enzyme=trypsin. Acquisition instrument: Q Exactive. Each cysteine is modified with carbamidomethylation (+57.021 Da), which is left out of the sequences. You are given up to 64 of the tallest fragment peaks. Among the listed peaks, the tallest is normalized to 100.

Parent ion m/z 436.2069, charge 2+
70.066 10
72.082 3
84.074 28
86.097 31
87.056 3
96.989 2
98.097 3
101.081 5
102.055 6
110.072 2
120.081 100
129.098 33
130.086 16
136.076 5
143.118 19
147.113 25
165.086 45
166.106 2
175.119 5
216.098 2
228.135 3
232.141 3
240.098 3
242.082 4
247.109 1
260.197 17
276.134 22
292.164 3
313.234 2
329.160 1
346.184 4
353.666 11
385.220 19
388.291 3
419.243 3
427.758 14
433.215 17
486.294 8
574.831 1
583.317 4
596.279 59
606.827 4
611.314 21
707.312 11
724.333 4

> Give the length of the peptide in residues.
Residue count: 7.

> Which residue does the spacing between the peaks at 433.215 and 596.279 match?
The match is tyrosine (Y): gap 163.064, residue mass 163.063.

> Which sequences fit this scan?
1. FQYSNGR | high, 99%

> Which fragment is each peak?
immonium N 87.056 | immonium F 120.081 | immonium Y 136.076 | y1 175.119 | y2 232.141 | b2 276.134 | y3-NH3 329.160 | y3 346.184 | y6-H2O++ 353.666 | y4 433.215 | y5 596.279 | y6-NH3 707.312 | y6 724.333

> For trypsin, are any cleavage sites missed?
Zero missed sites.

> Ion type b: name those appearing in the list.
b2.

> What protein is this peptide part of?
Vitellogenin-A1 (LOC108714181, A0A1L8GLM1), residues 109 to 115.

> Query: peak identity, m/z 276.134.
The m/z 276.134 peak is b2, meaning the first 2 residues (FQ), charge 1+.